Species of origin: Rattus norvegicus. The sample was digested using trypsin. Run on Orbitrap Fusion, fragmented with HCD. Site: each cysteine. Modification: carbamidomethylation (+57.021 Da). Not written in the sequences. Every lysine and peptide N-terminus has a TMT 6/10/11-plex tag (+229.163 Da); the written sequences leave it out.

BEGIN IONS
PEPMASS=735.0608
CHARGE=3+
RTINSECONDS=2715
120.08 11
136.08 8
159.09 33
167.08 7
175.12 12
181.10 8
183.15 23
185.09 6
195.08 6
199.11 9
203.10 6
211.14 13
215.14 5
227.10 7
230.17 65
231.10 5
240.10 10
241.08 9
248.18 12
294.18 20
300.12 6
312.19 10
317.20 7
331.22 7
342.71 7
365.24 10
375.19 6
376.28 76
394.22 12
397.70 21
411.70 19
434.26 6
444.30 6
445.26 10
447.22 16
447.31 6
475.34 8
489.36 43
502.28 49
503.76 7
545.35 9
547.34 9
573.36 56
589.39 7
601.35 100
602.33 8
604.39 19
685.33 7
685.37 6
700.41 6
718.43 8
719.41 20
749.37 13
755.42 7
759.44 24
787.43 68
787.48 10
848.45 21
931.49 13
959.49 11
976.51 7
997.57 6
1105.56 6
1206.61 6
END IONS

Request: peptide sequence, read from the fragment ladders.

Precursor: m/z 735.0608; charge: 3+; neutral mass: 2202.161 Da.

y series, read from the C-terminus, starting from water plus a proton (19.018):
y1 376.28: +357.26 = K(+229.16)
y2 489.36: +113.08 = L/I
y3 604.39: +115.03 = D
y4 719.41: +115.02 = D
y5 848.45: +129.04 = E
y6 976.51: +128.06 = Q
y7 1105.56: +129.05 = E
y8 1206.61: +101.05 = T
End of the y ladder to MH+: 996.56 = a gap of unknown composition

b ions in order from the N-terminus, measured from a proton (1.007):
b1 317.20: +316.19 = S with the terminal +229.16
b2 445.26: +128.06 = Q
b3 502.28: +57.02 = G
b4 601.35: +99.07 = V
b5 787.43: +186.08 = W
b7 997.57: +210.14 = a gap that may be L/I + P (this step gives no order)

From these steps alone: SQGVW[210.14 Da]TEQEDDLK. Read L as L or I.

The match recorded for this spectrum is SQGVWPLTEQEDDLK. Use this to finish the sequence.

PL accounts for the 210.14 gap (calc. 210.137).
Calculated mass 2202.157 Da; observed 2202.161 Da.

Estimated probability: 0.99
Fragment annotation:
159.09 imm(W)
183.15 PL-CO internal
203.10 TE-CO internal
211.14 PL internal
215.14 LT internal
230.17 tag ion
231.10 TE internal
294.18 y3-NH3++
312.19 PLT internal
317.20 b1+
376.28 y1+
445.26 b2+
489.36 y2+
502.28 b3+
573.36 a4+
601.35 b4+
604.39 y3+
719.41 y4+
759.44 a5+
787.43 b5+
848.45 y5+
959.49 y6-NH3+
976.51 y6+
997.57 b7+
1105.56 y7+
1206.61 y8+